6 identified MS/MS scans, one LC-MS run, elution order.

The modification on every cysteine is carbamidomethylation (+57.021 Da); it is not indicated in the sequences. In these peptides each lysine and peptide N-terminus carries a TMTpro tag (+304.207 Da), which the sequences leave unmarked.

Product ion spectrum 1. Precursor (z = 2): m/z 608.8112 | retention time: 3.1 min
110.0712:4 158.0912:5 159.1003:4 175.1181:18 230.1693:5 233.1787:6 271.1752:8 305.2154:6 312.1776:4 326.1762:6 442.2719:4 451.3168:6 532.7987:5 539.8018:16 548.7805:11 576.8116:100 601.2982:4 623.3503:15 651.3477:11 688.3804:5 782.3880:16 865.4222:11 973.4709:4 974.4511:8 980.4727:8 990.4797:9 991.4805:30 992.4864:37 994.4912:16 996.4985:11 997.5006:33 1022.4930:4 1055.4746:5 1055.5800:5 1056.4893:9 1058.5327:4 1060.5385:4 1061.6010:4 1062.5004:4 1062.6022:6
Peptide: CSVMM[+15.9949]IR - probable
Formula: C43[13C]7H90N12[15N]2O14S3 | Error: -1.7 ppm | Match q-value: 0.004
Fragment assignments:
m/z 576.8116: precursor-CH4SO^2
m/z 175.1181: y1
m/z 782.3880: b4
m/z 623.3503: a3
m/z 865.4222: b5-CH4SO
m/z 651.3477: b3
m/z 271.1752: y2-NH3
m/z 305.2154: cleaved tag
m/z 688.3804: y6-CH4SO
m/z 158.0912: y1-NH3

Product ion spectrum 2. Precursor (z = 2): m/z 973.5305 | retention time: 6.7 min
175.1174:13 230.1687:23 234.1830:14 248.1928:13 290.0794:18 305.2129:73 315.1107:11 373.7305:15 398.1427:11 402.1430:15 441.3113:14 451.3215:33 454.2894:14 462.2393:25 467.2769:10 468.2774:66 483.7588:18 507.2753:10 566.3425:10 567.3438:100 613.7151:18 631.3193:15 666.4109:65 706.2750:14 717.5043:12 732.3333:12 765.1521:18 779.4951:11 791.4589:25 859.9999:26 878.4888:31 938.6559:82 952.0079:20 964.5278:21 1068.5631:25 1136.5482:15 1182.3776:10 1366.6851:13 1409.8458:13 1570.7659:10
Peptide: YVVLCESPQDK - secure
Formula: C74[13C]14H142N16[15N]4O26S | Error: -0.6 ppm | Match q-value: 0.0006
Fragment assignments:
m/z 567.3438: b2
m/z 305.2129: cleaved tag
m/z 468.2774: b1
m/z 666.4109: b3
m/z 451.3215: y1
m/z 878.4888: y5
m/z 791.4589: y4
m/z 1068.5631: b6
m/z 964.5278: precursor-H2O^2
m/z 290.0794: CE internal
m/z 779.4951: b4
m/z 566.3425: y2

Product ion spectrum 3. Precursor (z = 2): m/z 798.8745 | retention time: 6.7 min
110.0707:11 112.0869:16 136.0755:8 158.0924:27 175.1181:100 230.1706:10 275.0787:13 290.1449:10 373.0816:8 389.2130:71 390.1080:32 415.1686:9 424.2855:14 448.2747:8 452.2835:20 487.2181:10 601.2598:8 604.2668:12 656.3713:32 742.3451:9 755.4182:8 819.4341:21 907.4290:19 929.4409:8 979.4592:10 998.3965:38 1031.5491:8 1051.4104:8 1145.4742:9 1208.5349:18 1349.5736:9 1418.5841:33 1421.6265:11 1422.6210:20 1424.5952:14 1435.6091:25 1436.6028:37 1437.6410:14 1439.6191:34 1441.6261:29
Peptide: FFGYCNDVDR - secure
Formula: C65[13C]7H102N16[15N]2O21S | Error: -1.2 ppm | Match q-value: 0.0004
Fragment assignments:
m/z 175.1181: y1
m/z 389.2130: y3
m/z 998.3965: y8
m/z 656.3713: b3
m/z 390.1080: CND internal
m/z 158.0924: y1-NH3
m/z 819.4341: b4
m/z 452.2835: b1
m/z 1422.6210: b9
m/z 1208.5349: b7
m/z 112.0869: imm(R-NH3)
m/z 424.2855: a1
m/z 275.0787: CN internal
m/z 487.2181: y4-NH3
m/z 290.1449: y2
m/z 979.4592: b5
m/z 1145.4742: y9
m/z 136.0755: imm(Y)
m/z 601.2598: y5-NH3

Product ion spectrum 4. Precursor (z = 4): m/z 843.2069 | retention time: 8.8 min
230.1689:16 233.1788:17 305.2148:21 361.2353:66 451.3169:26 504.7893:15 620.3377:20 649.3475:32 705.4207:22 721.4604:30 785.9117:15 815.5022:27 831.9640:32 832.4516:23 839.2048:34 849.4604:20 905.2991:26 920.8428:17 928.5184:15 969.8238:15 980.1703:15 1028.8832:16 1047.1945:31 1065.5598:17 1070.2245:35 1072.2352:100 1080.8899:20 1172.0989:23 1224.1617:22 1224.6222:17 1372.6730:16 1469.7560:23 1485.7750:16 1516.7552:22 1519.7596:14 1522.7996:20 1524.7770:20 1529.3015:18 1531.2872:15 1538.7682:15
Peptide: NTEISFKLGQEFEETTADNRK - probable
Formula: C129[13C]21H240N32[15N]6O48 | Error: -1.4 ppm | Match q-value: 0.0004
Fragment assignments:
m/z 361.2353: y3^2
m/z 649.3475: b3
m/z 721.4604: y3
m/z 451.3169: y1
m/z 305.2148: cleaved tag
m/z 849.4604: b5
m/z 928.5184: b11^2
m/z 504.7893: y6^2

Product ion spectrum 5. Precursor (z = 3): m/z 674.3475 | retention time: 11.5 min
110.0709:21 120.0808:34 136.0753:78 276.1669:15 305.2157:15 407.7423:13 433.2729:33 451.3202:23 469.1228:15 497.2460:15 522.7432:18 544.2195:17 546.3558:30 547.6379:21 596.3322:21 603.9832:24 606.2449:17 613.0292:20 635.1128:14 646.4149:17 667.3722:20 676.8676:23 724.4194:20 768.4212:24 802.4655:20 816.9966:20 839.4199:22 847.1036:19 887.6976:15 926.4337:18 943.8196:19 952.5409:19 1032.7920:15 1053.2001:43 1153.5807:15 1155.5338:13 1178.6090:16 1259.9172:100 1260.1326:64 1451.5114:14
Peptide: QYATLDVYNPFETR - probable
Formula: C86[13C]7H138N20[15N]2O28 | Error: -1.0 ppm | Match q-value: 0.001
Fragment assignments:
m/z 136.0753: imm(Y)
m/z 120.0808: imm(F)
m/z 433.2729: b1
m/z 768.4212: b4
m/z 596.3322: b2
m/z 667.3722: b3
m/z 926.4337: y7
m/z 305.2157: cleaved tag
m/z 276.1669: y2

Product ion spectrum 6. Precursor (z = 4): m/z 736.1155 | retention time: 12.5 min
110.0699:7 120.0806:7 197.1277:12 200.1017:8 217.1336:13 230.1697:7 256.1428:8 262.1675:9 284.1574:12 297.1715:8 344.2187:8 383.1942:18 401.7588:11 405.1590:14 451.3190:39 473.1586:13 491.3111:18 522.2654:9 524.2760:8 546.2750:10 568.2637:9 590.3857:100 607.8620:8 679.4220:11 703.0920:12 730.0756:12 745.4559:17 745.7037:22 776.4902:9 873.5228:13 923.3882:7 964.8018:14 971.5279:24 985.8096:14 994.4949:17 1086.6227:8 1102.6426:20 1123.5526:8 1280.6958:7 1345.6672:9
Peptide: SVVPWVNDQDVPFCPDCGNK - probable
Formula: C117[13C]14H199N29[15N]4O39S2 | Error: -2.3 ppm | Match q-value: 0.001
Fragment assignments:
m/z 590.3857: b3
m/z 451.3190: y1
m/z 383.1942: y4-NH3^2
m/z 491.3111: b2
m/z 994.4949: y6
m/z 405.1590: PFC internal
m/z 873.5228: b5
m/z 473.1586: NDQD internal
m/z 1086.6227: b7
m/z 120.0806: imm(F)

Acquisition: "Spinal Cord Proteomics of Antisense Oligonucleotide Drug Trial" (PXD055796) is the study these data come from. The specimen is from Homo sapiens. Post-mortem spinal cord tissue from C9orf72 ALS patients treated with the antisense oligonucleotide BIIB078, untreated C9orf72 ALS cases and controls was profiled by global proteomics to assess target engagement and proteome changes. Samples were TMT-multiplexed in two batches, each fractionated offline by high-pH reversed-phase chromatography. Sample details: run type: fraction series; material: spinal cord tissue; extract: high-pH reversed-phase peptide fraction; fraction: 86. Peptides were produced with trypsin as the protease. The peptide ions were fragmented by HCD; the mass spectrometer was Orbitrap Astral.